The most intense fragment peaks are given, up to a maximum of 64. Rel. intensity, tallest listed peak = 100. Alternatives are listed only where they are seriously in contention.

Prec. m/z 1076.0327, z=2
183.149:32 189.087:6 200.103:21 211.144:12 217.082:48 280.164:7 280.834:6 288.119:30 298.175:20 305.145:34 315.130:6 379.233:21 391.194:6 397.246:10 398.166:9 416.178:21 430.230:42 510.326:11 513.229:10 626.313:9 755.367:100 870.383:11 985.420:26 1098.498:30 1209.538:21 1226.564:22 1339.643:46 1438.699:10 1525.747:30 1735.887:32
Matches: {"TN[Deamidated]AQPISVIQIDDPNNPGEK": "95%"}
PTMs: deamidation on N2
Chemical formula: C91H147N25O35
Mass error: +0.8 ppm
Backbone bonds with an ion: 13 of 19
Precursor neutral mass: 2150.051 Da
Stretches of unproven order: T1-N2, P14-N16, P17-K20
Fragment assignments: 183.149 is int PI-CO; 189.087 is a2; 200.103 is int AQ; 211.144 is int PI; 217.082 is b2; 280.164 is int PIS-H2O; 288.119 is b3; 298.175 is int PIS; 315.130 is int N[Deamidated]AQ; 397.246 is int PISV; 398.166 is b4-H2O; 416.178 is b4; 430.230 is y4; 510.326 is int PISVI; 513.229 is b5; 626.313 is b6; 755.367 is y7; 870.383 is y8; 985.420 is y9; 1098.498 is y10; 1209.538 is y11-NH3; 1226.564 is y11; 1339.643 is y12; 1438.699 is y13; 1525.747 is y14; 1735.887 is y16

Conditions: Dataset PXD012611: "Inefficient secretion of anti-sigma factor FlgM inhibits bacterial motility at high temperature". In terms of species, the sample is from Escherichia coli. SLS lysis with heat and sonication, reduction, alkylation, trypsin digestion, C18 cleanup; pooled peptides split into 6 high-pH fractions for library; nanoLC C18 on Q Exactive Plus, DDA top10 for library, DIA 19 windows for samples. Sample conditions: run type: fraction series; material: cells; pool: peptides of all growth temperatures (37°C and 42°C); extract: high pH reversed-phase peptide fraction. Proteolysis was carried out with trypsin.